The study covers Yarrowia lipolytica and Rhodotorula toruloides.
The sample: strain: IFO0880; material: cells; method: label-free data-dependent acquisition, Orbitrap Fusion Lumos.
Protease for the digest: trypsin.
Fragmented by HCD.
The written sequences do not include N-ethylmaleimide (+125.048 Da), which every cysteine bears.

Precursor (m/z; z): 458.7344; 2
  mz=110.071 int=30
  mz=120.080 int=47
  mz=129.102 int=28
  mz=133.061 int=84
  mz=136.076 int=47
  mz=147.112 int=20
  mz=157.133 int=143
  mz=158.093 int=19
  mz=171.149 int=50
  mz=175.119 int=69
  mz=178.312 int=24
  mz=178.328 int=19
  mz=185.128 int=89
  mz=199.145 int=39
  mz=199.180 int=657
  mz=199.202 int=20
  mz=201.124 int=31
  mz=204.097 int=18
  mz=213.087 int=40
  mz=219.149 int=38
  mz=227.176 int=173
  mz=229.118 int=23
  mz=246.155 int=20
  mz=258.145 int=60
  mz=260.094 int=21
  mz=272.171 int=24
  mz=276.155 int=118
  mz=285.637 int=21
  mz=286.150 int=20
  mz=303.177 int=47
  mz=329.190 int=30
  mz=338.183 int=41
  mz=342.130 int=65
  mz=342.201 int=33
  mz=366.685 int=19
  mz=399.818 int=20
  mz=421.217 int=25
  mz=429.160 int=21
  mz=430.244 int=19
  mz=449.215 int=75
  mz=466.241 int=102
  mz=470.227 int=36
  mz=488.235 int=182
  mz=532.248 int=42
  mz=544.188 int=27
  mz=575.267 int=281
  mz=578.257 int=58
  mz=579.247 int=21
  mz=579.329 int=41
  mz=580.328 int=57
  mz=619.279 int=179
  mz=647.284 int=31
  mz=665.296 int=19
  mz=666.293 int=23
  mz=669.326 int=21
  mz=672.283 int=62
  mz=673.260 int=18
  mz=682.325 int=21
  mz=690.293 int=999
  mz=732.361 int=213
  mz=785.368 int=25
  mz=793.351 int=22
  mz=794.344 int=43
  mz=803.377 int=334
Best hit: LLDSPDEK
Estimated confidence: 0.99
Close rivals: none close
Mods: none
Formula: C39H65N9O16
Mass error: -0.7 ppm
Bonds covered: 6 of 7
Residues the ladder does not order: P5-D6
Explained peaks:
690.293: y6
199.180: a2
803.377: y7
575.267: y5
488.235: y4
227.176: b2
276.155: y2
342.130: int(PDE)
672.283: y6-H2O
258.145: y2-H2O
213.087: int(PD)
470.227: y4-H2O
342.201: b3
201.124: int(LD-CO)
129.102: y1-H2O
785.368: y7-H2O
229.118: int(LD)
429.160: int(SPDE)
147.112: y1
Looks chimeric with: REYESQLQYR/3 at m/z 457.89, with y1 175.119, b2 286.150, y2 338.183, b3 449.215, y3 466.241, b4 578.257, y4 579.329, b6 793.351